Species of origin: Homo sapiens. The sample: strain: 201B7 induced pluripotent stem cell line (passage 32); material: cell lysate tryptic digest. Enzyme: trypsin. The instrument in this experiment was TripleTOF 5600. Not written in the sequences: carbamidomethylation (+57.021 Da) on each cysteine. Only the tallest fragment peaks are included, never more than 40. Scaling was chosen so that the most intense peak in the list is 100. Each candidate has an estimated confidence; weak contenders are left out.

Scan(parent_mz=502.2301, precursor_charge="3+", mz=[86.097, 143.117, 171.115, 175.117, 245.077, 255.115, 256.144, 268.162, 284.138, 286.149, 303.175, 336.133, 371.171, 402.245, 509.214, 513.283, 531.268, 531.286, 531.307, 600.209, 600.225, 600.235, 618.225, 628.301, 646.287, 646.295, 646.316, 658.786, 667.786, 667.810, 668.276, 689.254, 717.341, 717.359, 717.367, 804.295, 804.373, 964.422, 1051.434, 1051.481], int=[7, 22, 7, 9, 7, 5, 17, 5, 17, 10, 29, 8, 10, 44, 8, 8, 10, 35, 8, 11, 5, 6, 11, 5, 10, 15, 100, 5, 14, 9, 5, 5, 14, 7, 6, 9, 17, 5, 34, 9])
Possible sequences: {"GLPWSCSADEVQR": "very strong"}
Modifications: only the fixed ones
Molecular formula: C63H97N19O22S
Theoretical neutral mass: 1503.6776 Da
Mass error: -6.1 ppm
Matched intensity: 73%
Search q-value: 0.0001
Protein: Heterogeneous nuclear ribonucleoprotein H (HNRNPH1, P31943)
Protein's organism: Homo sapiens
Peak labels:
m/z 86.10: immonium L/I
m/z 143.12: a2
m/z 171.12: b2
m/z 175.12: y1
m/z 245.08: internal DE
m/z 256.14: internal PW-CO
m/z 268.16: b3
m/z 284.14: internal PW
m/z 286.15: y2-NH3
m/z 303.18: y2
m/z 371.17: internal PWS
m/z 402.25: y3
m/z 513.28: y4-H2O
m/z 531.29: y4
m/z 628.30: y5-H2O
m/z 646.32: y5
m/z 658.79: y11-H2O++
m/z 667.79: y11++
m/z 717.36: y6
m/z 804.37: y7
m/z 964.42: y8
m/z 1051.43: y9